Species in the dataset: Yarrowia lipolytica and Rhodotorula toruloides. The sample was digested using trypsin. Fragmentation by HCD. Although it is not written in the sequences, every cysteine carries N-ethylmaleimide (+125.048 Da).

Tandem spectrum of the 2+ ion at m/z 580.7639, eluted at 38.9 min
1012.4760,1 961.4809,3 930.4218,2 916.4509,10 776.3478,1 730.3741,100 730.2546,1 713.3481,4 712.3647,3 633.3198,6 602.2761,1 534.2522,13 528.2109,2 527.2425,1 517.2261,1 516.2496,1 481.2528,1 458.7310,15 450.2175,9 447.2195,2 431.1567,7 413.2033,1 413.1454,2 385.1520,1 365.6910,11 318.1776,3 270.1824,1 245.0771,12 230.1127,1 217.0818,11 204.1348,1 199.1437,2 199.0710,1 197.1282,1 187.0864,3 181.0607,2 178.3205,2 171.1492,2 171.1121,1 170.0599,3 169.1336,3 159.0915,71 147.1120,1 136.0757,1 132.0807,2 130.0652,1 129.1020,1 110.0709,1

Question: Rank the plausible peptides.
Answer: DEWPVSENGK (secure, 99%)

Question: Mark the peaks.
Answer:
  147.1120 y1
  204.1348 y2
  318.1776 y3
  447.2195 y4
  534.2522 y5
  633.3198 y6
  730.3741 y7
  365.6910 y7^2+
  916.4509 y8
  458.7310 y8^2+
  245.0771 b2
  431.1567 b3
  528.2109 b4
  129.1020 y1-H2O
  517.2261 y5-NH3
  712.3647 y7-H2O
  713.3481 y7-NH3
  450.2175 y8-NH3^2+
  413.1454 b3-H2O
  217.0818 a2
  169.1336 internal-PV-CO
  197.1282 internal-PV
  413.2033 internal-PVSE
  159.0915 W immonium

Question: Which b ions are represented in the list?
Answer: b2, b3 and b4.

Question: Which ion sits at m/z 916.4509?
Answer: m/z 916.4509 is due to y8, that is, the last 8 residues (WPVSENGK), charge 1+.

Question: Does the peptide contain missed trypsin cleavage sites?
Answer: No missed sites.

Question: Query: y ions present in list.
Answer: y1, y2, y3, y4, y5, y6, y7 and y8.